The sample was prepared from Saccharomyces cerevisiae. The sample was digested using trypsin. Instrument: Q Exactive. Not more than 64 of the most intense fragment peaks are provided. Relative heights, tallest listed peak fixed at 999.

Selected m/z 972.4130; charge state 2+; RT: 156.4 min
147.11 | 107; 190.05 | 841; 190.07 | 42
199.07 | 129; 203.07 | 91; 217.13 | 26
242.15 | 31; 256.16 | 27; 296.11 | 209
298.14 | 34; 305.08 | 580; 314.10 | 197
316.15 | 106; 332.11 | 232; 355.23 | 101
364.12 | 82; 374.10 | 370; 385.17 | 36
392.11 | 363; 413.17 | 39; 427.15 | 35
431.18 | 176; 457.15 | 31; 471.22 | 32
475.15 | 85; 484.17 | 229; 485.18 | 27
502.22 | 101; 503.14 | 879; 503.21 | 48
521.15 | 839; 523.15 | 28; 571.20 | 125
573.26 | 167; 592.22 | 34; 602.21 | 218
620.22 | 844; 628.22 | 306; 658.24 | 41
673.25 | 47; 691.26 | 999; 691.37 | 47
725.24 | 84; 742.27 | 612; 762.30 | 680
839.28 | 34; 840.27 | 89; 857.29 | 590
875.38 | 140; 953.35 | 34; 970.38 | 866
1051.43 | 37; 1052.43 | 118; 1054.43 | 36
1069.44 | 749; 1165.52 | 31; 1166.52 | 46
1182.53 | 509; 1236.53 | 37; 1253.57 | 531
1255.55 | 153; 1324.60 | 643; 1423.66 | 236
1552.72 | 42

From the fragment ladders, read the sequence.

From precursor m/z 972.4130 and charge 2+, the neutral mass comes to 1942.811 Da.

y series from the C-terminal end, starting value H2O + H+ (19.018):
y1 147.11: +128.09 = K
y2 296.11: +149.00 = C(+45.99)
y3 427.15: +131.04 = M
y4 484.17: +57.02 = G
y5 571.20: +87.03 = S
y6 628.22: +57.02 = G
y7 742.27: +114.05 = N
y8 857.29: +115.02 = D
y9 970.38: +113.09 = L/I
y10 1069.44: +99.06 = V
y11 1182.53: +113.09 = L/I
y12 1253.57: +71.04 = A
y13 1324.60: +71.03 = A
y14 1423.66: +99.06 = V
y15 1552.72: +129.06 = E
Difference between MH+ and the last y ion: 391.10 = a gap, not read here

The b series goes from the N-terminus, and its starting value is a proton (1.007):
b1 190.05: +189.04 = M(+15.99) with the terminal +42.01
b2 305.08: +115.03 = D
b3 392.11: +87.03 = S
b4 521.15: +129.04 = E
b5 620.22: +99.07 = V
b6 691.26: +71.04 = A
b7 762.30: +71.04 = A
b8 875.38: +113.08 = L/I

Assigned peptide [Acetyl]-M[Oxidation]DSEVAALVIDNGSGMC[Methylthio]K, theoretical mass 1942.814 Da. The steps do not tell L from I, so the letters chosen there are not shown by the ladders.

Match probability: 99%
Labelled peaks:
* 147.11 = y1
* 190.05 = b1
* 203.07 = int(DS)
* 242.15 = int(VAA)
* 256.16 = int(AAL)
* 296.11 = y2
* 298.14 = int(SEV-18)
* 305.08 = b2
* 314.10 = int(DSE-18)
* 316.15 = int(SEV)
* 332.11 = int(DSE)
* 355.23 = int(VAAL)
* 364.12 = a3
* 374.10 = b3-18
* 392.11 = b3
* 427.15 = y3
* 431.18 = int(DSEV)
* 484.17 = y4
* 503.14 = b4-18
* 521.15 = b4
* 571.20 = y5
* 592.22 = a5
* 602.21 = b5-18
* 620.22 = b5
* 628.22 = y6
* 673.25 = b6-18
* 691.26 = b6
* 725.24 = y7-17
* 742.27 = y7
* 762.30 = b7
* 839.28 = y8-18
* 840.27 = y8-17
* 857.29 = y8
* 875.38 = b8
* 953.35 = y9-17
* 970.38 = y9
* 1051.43 = y10-18
* 1052.43 = y10-17
* 1069.44 = y10
* 1182.53 = y11
* 1236.53 = y12-17
* 1253.57 = y12
* 1324.60 = y13
* 1423.66 = y14
* 1552.72 = y15